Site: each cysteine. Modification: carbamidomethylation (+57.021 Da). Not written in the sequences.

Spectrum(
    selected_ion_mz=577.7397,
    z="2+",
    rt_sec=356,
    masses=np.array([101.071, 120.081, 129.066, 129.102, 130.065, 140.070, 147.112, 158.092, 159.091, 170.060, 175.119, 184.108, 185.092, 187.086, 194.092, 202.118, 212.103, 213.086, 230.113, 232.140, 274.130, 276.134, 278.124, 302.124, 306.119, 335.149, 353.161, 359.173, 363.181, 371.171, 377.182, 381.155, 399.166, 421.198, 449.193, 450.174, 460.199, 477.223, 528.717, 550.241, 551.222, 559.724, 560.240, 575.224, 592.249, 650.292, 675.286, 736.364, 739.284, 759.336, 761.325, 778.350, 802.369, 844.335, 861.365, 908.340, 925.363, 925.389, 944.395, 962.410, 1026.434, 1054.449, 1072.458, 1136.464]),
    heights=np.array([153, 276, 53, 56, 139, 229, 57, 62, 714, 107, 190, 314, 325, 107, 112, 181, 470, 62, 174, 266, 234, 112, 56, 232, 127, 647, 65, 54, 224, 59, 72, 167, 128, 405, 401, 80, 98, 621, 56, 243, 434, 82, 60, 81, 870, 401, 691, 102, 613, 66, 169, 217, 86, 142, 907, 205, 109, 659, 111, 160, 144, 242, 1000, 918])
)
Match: QTWM(ox)DNMGR
P(correct): 0.99
Modifications: oxidation on M4
Share of listed intensity explained: 42%
Measured neutral mass: 1153.465 Da
Order not fixed by the main ion series: Q1-T2
Peaks accounted for:
a1: 101.071
y1-17: 158.092
imm. W: 159.091
y1: 175.119
a2: 202.118
b2-18: 212.103
b2-17: 213.086
b2: 230.113
y2: 232.140
y3: 363.181
b3-17: 399.166
y4-17: 460.199
y4: 477.223
y5-17: 575.224
y5: 592.249
y6-64: 675.286
y6: 739.284
y7-64: 861.365
y7-17: 908.340
y7: 925.363
y8-64: 962.410

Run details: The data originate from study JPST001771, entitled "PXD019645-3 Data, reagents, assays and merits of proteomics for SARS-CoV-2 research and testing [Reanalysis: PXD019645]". Recorded for this sample: material: cells. Cleavage enzyme: trypsin. Instrument for these spectra: Orbitrap Fusion Lumos.